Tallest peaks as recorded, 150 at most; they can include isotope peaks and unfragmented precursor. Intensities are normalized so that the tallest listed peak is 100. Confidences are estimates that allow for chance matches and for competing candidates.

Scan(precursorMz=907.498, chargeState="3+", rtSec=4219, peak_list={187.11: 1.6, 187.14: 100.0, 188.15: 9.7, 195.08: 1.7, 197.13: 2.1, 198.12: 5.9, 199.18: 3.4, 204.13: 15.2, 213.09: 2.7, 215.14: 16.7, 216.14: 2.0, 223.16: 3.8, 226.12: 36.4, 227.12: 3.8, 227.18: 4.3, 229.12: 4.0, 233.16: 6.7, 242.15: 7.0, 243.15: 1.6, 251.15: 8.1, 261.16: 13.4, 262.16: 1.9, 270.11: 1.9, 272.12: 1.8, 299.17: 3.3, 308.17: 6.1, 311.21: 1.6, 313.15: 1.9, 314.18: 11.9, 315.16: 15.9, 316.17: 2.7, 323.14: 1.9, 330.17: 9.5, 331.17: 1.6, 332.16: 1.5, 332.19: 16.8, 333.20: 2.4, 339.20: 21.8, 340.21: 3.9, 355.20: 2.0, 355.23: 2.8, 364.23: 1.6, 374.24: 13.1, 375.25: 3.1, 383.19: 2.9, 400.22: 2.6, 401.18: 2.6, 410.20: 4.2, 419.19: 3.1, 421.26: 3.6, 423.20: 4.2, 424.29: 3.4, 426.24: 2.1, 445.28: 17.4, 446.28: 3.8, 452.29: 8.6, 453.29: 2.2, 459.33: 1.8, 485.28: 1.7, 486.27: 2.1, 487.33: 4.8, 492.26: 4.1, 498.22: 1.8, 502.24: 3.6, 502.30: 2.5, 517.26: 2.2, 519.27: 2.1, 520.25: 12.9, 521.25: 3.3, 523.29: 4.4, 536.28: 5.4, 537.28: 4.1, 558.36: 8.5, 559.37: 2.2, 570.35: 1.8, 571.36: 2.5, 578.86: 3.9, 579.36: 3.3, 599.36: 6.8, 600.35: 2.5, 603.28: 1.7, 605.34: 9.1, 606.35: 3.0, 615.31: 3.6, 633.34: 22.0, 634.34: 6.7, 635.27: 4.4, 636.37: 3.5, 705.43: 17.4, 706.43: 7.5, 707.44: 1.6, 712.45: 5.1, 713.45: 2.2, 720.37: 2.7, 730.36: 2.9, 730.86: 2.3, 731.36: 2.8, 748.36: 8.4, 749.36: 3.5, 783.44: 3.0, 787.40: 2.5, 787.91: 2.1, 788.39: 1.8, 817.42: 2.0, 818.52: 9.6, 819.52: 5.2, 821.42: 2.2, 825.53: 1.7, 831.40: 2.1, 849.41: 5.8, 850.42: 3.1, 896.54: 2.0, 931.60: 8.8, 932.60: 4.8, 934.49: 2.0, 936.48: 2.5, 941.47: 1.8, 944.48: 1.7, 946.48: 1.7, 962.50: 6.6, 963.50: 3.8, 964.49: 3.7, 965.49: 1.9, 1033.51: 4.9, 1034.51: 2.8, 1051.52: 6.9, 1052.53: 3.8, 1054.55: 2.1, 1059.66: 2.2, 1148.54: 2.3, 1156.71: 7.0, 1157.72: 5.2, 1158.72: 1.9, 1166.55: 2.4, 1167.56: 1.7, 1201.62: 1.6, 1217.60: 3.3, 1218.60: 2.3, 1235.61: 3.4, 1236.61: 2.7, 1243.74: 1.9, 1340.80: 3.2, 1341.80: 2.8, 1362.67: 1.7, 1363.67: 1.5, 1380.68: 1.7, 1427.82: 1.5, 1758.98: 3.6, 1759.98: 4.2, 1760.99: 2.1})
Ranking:
1) TIDPN[+0.9840]GLHLPSFSPSPQLIFIIQGK (90%)
Matched intensity: 78%; Neutral mass: 2719.472 Da; Order not fixed by the main ion series: T1-I2, P4-H8, P10-F12, G24-K25
Annotation: 187.14 a2, 226.12 internal PQ, 633.34 internal PN[+0.9840]GLHL, 339.20 internal PQL, 445.28 y4, 705.43 y6, 332.19 y3, 215.14 b2, 315.16 y3-NH3, 204.13 y2, 261.16 internal IF, 374.24 internal LIF, 520.25 internal PN[+0.9840]GLH, 314.18 y3-H2O, 188.15 a2 iso1, 818.52 y7, 330.17 b3, 931.60 y8, 452.29 internal PQLI, 558.36 y5, 251.15 internal LH, 706.43 y6 iso1, 1156.71 y10, 242.15 internal QL, 599.36 internal PQLIF, 634.34 internal PN[+0.9840]GLHL iso1, 233.16 internal IF-CO, 962.50 b9, 308.17 internal GLH, 198.12 internal PQ-CO, 849.41 b8, 819.52 y7 iso1, 1157.72 y10 iso1, 932.60 y8 iso1, 487.33 internal LIFI, 523.29 internal PSPQL, 227.18 internal LI, 1759.98 y16 iso1, 423.20 internal N[+0.9840]GLH, 229.12 internal ID, 578.86 y10(2+), 340.21 internal PQL iso1, 227.12 internal PQ iso1, 446.28 y4 iso1, 963.50 b9 iso1, 223.16 internal LH-CO, 421.26 internal GLHL, 1758.98 y16, 636.37 internal PSPQLI, 199.18 internal LI-CO, 579.36 y10(2+) iso1, 521.25 internal PN[+0.9840]GLH iso1, 299.17 internal IQG, 1340.80 y12, 419.19 internal PSFS, 850.42 b8 iso1, 375.25 internal LIF iso1, 730.36 b14-H2O(2+), 383.19 internal PN[+0.9840]GL, 731.36 b14-H2O(2+) iso2, 1341.80 y12 iso1, 355.23 internal QLI, 213.09 internal DP, 316.17 y3-NH3 iso1, 502.30 internal QLIF, 333.20 y3 iso1, 730.86 b14-H2O(2+) iso1, 453.29 internal PQLI iso1, 1059.66 y9, 426.24 internal SPQL, 1760.99 y16 iso2, 197.13 b2-H2O, 216.14 b2 iso1, 262.16 internal IF iso1, 1243.74 y11, 1158.72 y10 iso2, 270.11 internal PN[+0.9840]G, 313.15 internal SPQ, 570.35 y10-NH3(2+), 272.12 internal SPS, 1380.68 b13, 944.48 b9-H2O, 1362.67 b13-H2O, 603.28 internal PSFSPS, 364.23 internal LHL, 707.44 y6 iso2, 187.11 y2-NH3, 331.17 b3 iso1, 1427.82 y13, 1363.67 b13-H2O iso1, 332.16 internal PSF

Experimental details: The enzyme used for digestion was trypsin. How were the ions fragmented? By HCD.